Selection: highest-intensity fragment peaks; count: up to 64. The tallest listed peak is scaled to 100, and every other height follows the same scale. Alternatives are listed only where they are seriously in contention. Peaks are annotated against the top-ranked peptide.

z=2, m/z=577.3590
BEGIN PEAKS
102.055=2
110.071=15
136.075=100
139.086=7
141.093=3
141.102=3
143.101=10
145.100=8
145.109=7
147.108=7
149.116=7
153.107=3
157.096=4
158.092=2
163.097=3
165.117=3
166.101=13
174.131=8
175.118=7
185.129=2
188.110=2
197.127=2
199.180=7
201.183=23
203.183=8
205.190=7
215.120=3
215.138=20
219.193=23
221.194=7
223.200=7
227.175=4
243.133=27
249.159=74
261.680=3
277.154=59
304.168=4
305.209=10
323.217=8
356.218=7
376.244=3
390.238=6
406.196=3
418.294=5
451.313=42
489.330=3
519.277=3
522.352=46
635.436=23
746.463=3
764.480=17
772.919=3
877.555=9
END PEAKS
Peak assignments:
* 102.055 = E immonium
* 136.075 = Y immonium
* 185.129 = int IA
* 199.180 = int LI-CO
* 215.138 = int IE-CO
* 227.175 = int LI
* 243.133 = int IE
* 249.159 = a2
* 277.154 = b2
* 305.209 = cleaved tag
* 356.218 = int LIE
* 390.238 = b3
* 451.313 = y1
* 519.277 = b4
* 522.352 = y2
* 635.436 = y3
* 746.463 = y4-H2O
* 764.480 = y4
* 877.555 = y5
Putative peptide: YLIEIAK(itraq8)
How sure: 98%
Molecular formula: C48[13C]7H92N11[15N]O14
Calculated monoisotopic mass: 1152.7061 Da
Precursor mass error: -2.3 ppm
Bond coverage: 5 of 6
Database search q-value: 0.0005
Measured neutral mass: 1152.703 Da

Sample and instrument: The digest was prepared with trypsin. Instrument | Q Exactive.